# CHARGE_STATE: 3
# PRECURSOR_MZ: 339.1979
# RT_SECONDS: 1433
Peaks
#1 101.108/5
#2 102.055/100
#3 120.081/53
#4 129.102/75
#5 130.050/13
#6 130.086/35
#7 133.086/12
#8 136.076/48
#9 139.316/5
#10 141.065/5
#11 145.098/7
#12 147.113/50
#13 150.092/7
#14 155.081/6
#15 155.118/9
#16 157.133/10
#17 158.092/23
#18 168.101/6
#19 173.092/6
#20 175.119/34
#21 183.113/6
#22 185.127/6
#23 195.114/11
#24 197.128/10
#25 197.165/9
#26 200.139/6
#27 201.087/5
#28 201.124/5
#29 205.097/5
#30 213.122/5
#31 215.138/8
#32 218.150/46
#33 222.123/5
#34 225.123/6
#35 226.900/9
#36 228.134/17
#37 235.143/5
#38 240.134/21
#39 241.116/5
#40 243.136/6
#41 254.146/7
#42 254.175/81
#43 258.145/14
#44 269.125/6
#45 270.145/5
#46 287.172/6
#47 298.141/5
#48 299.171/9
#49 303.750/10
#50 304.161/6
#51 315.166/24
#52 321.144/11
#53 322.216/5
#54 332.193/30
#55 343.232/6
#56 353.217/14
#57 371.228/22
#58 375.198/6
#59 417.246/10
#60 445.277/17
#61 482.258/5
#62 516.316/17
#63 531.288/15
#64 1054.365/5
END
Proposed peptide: KELEALNAK (firm)
Modifications: none | Precursor error: +0.9 ppm | Bond coverage: 7 of 8 | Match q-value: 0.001 | Measured neutral mass: 1014.572 Da
Peaks accounted for: 101.11 a1+, 102.06 immonium E, 129.10 y1-H2O+, 130.09 y1-NH3+, 147.11 y1+, 200.14 y2-H2O+, 201.12 y2-NH3+, 218.15 y2+, 240.13 b2-H2O+, 241.12 b2-NH3+, 258.15 b2+, 299.17 int. ALN, 315.17 y3-NH3+, 332.19 y3+, 343.23 a3+, 353.22 b3-H2O+, 371.23 b3+, 445.28 y4+, 482.26 b4-H2O+, 516.32 y5+

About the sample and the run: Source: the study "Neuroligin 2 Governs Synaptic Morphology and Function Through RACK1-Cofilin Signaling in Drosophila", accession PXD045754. Organism: Drosophila melanogaster. Experimental condition: extract: affinity pull-down. The peptides result from digestion with trypsin. The mass spectrometer used was Q Exactive, with HCD as the fragmentation method.